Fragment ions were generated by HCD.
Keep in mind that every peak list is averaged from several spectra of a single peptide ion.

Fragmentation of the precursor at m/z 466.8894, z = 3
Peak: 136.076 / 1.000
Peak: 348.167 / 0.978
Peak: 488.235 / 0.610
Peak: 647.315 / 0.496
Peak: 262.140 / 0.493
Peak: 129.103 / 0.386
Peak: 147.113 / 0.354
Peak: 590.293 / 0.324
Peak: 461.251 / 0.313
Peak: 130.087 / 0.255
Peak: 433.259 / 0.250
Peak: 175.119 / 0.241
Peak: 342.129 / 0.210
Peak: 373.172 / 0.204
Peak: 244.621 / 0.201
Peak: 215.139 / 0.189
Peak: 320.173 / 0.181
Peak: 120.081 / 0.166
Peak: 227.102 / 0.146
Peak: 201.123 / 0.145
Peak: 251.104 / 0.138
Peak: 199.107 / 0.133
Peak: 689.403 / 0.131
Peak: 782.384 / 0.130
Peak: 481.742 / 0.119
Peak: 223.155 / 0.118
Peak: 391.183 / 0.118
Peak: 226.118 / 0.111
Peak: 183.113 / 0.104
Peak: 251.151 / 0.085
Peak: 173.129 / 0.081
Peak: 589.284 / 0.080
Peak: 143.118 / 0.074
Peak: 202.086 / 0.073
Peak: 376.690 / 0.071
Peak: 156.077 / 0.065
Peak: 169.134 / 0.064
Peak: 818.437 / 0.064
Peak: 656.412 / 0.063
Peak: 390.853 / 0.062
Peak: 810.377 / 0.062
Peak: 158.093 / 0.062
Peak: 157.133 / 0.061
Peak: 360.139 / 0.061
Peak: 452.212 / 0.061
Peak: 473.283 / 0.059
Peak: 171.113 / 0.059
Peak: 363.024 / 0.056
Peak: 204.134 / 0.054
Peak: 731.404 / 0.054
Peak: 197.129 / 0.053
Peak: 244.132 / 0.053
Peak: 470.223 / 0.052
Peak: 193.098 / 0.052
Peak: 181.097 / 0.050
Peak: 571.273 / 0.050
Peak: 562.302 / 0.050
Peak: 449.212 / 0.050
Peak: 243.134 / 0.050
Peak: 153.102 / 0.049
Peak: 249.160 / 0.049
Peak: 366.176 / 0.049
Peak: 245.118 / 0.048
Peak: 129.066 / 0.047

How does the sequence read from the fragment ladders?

At charge 3+, a precursor m/z of 466.8894 gives a neutral mass of 1397.646 Da.

The y-ion series, read from the C-terminus, with a start of 19.018 (water plus a proton):
y1 147.113: +128.095 = K
y2 262.140: +115.027 = D
y3 391.183: +129.043 = E
y4 488.235: +97.052 = P
y5 589.284: +101.049 = T
End of the y ladder to MH+: 809.37 = a stretch that the mass alone does not identify

b series | from N-terminus | start H+ (1.007):
b 348.167: +347.160 = a stretch that the mass alone does not identify
b 461.251: +113.084 = L/I
b 590.293: +129.042 = E
b 647.315: +57.022 = G
b 810.377: +163.062 = Y

Together the steps give {347.160}LEGYTPEDK, with each open stretch written as its mass. L is written for L/I.

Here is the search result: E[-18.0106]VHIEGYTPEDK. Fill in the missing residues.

- E[-18.0106]VH: calculated 347.159, observed 347.160
The peptide's calculated mass is 1397.646 Da.

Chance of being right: 99%
Explained peaks: y1-H2O = 129.103; y1-NH3 = 130.087; Imm-Y = 136.076; y1 = 147.113; int. TP-CO = 171.113; int. TP-H2O = 181.097; a2 = 183.113; b2-H2O = 193.098; int. TP = 199.107; int. IE-CO = 215.139; int. HI-CO = 223.155; int. PE = 227.102; int. IE = 243.134; y2-H2O = 244.132; y4++ = 244.621; y4++ isotope = 245.118; int. HI = 251.151; y2 = 262.140; a3 = 320.173; int. PED = 342.129; b3 = 348.167; y3-H2O = 373.172; y3 = 391.183; a4 = 433.259; b4 = 461.251; y4-H2O = 470.223; y4 = 488.235; a5 = 562.302; y5-H2O = 571.273; y5 = 589.284; b5 = 590.293; b6 = 647.315; a7 = 782.384; b7 = 810.377